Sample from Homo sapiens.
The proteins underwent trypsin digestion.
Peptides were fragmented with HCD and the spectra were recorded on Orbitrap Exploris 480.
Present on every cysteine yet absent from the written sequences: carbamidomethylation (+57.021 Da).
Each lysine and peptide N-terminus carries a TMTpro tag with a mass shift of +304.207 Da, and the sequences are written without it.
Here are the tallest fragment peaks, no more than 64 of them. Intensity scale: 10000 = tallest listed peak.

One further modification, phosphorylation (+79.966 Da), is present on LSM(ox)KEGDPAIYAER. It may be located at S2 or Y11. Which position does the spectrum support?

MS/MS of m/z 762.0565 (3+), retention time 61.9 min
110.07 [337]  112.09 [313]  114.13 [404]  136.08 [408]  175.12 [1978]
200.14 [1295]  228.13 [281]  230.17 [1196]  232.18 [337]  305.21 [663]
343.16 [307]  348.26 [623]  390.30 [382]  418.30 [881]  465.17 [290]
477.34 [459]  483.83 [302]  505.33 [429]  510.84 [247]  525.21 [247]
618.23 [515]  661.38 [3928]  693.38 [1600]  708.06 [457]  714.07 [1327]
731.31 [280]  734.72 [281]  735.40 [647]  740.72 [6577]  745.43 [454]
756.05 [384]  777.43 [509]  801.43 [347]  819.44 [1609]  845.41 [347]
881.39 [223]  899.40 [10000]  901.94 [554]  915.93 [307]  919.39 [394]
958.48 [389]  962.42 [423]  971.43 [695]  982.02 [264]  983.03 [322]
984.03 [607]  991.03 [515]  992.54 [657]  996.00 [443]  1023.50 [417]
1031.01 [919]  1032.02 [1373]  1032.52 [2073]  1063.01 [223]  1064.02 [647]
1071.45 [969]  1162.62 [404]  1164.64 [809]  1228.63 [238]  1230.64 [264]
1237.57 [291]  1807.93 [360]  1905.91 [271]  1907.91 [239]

The modified residue is Y11: LSM(ox)KEGDPAIY(ph)AER. A modification at Y11 accounts for b_7(2+) at 693.38, y_7 at 899.40 and y_9 at 1071.45, whereas one at S2 does not.

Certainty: 99%
Interpreted peaks: {"112.09": "imm(R-NH3)", "136.08": "imm(Y)", "175.12": "y_1", "305.21": "tag ion", "390.30": "a_1", "418.30": "b_1", "477.34": "a_2", "505.33": "b_2", "525.21": "PAIY(ph) internal", "618.23": "y_4", "693.38": "b_7(2+)", "731.31": "y_5", "740.72": "precursor-CH4SO(3+)", "756.05": "precursor-H2O(3+)", "777.43": "b_9(2+)", "881.39": "y_7-H2O", "899.40": "y_7", "1071.45": "y_9"}